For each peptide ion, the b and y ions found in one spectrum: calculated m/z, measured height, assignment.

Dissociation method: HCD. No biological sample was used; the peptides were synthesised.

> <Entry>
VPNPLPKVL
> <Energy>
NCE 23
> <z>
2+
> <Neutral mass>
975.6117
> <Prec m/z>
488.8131
mz	rel. int. %	annotation
132.102	5	y1
197.128	10	b2
231.170	11	y2
311.171	12	b3
333.731	3	y6²⁺
373.732	11	b7²⁺
390.753	13	y7²⁺
423.266	31	b8²⁺
439.279	100	y8²⁺
456.318	16	y4
521.308	11	b5
569.402	2	y5
618.361	1	b6
666.455	34	y6
746.456	19	b7
780.498	20	y7
845.524	4	b8
877.551	5	y8

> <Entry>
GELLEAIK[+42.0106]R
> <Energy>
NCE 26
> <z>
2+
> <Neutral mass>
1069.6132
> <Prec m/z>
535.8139
mz	rel. int. %	annotation
175.119	8	y1
187.071	26	b2
300.155	64	b3
345.224	13	y2
386.240	8	y6²⁺
413.239	11	b4
442.782	12	y7²⁺
458.309	20	y3
529.346	51	y4
542.282	5	b5
613.319	4	b6
658.388	100	y5
726.403	1	b7
771.472	46	y6
884.556	11	y7

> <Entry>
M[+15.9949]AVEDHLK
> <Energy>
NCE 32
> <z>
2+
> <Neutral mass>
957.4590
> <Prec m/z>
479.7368
mz	rel. int. %	annotation
147.113	27	y1
219.080	46	b2
260.197	16	y2
318.148	39	b3
370.701	15	y6²⁺
397.256	28	y3
512.283	18	y4
562.218	4	b5
641.325	76	y5
699.277	4	b6
740.394	100	y6
811.431	38	y7